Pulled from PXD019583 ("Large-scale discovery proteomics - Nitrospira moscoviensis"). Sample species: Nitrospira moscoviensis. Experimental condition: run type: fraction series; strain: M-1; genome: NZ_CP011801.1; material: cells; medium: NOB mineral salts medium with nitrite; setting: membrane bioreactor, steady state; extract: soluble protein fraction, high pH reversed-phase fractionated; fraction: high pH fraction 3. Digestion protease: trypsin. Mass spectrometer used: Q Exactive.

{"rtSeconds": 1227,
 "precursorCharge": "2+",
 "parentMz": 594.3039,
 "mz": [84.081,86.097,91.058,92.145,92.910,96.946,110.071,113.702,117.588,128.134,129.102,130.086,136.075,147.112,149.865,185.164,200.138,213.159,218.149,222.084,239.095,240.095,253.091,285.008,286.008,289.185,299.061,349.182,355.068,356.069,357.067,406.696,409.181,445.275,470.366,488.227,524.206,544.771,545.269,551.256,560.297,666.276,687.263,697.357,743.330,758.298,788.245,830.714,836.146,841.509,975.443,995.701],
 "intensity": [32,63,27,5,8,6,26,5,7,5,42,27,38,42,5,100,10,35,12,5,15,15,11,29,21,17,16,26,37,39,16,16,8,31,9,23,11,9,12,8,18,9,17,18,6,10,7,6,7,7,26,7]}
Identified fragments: 147.112 [y1], 218.149 [y2], 289.185 [y3], 445.275 [y5], 560.297 [y6], 697.357 [y7], 349.182 [y7^2], 406.696 [y8^2], 975.443 [y9], 488.227 [y9^2], 544.771 [y10^2], 213.159 [b2], 743.330 [b6], 129.102 [y1-H2O], 130.086 [y1-NH3], 200.138 [y2-H2O], 185.164 [a2], 253.091 [internal DH], 409.181 [internal HDGV], 84.081 [imm(K-NH3)], 86.097 [imm(L/I)], 110.071 [imm(H)], 136.075 [imm(Y)]
Candidates, best first:
1. VLYDHDGVAAK - 99%
Mods: none
Elemental formula: C53H82N14O17
Explained intensity: 63%
Cleavages seen: 9 of 10
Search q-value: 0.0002
Observed mass: 1186.593 Da
Order not shown by the fragments: G7-V8